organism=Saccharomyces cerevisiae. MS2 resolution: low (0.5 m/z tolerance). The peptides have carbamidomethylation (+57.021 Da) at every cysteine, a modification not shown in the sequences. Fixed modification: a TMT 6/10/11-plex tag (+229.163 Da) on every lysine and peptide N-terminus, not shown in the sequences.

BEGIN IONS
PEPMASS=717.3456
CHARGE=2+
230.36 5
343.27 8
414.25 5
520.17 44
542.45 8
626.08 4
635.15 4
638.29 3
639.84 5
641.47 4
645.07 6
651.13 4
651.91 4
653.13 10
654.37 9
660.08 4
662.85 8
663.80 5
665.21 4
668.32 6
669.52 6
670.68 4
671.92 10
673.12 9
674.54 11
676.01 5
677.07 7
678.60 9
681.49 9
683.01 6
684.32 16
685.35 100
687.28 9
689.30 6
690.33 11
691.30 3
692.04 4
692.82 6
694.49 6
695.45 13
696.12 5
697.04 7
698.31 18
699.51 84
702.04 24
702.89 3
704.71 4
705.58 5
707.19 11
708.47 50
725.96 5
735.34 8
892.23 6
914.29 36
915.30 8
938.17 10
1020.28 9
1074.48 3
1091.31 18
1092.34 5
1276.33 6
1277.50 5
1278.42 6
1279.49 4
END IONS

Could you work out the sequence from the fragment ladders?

Precursor (2+) at m/z 717.3456: neutral mass 1432.677 Da.

In the y series, reading runs from the C-terminus and begins at water plus a proton (19.018):
y ion 520.17: +501.15 = a gap that this step does not resolve
y ion 635.15: +114.98 = D
y ion 892.23: +257.08 = a gap that fits A + W, or C(+57.02) + P, or E + Q, or R + T (order open)
y ion 1020.28: +128.05 = Q
y ion 1091.31: +71.03 = A
Final y -> MH+: 342.37 = L/I with the terminal +229.16

Reading from the N-terminal end, the b series starts at a proton (1.007):
b1 343.27: +342.26 = L/I with the terminal +229.16
b2 414.25: +70.98 = A
b3 542.45: +128.20 = Q
b4 702.04: +159.59 = C(+57.02)
b6 914.29: +212.25 = a gap that fits D + P, or L/I + V (order open)
b7 1074.48: +160.19 = C(+57.02)
MH+ - H2O - last b ion: 341.19 = a gap that this step does not resolve

b 702.04 plus y 635.15 differs from the neutral mass plus two protons by 97.50 = P

These singly charged ions give only part of the sequence: LAQCPDC<341.19>. I and L are not distinguished.

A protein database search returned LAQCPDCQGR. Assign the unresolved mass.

341.19 = QGR (calculated 341.181)
Whole peptide: calculated 1432.675 Da, measured 1432.677.

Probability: 0.99
Peak assignments: {"343.27": "b1+", "414.25": "b2+", "520.17": "y4+", "542.45": "b3+", "635.15": "y5+", "684.32": "b4-H2O+", "685.35": "b4-NH3+", "702.04": "b4+", "702.89": "b4+ iso1", "708.47": "precursor-H2O++", "892.23": "y7+", "914.29": "b6+", "915.30": "b6+ iso1", "1020.28": "y8+", "1074.48": "b7+", "1091.31": "y9+", "1092.34": "y9+ iso1"}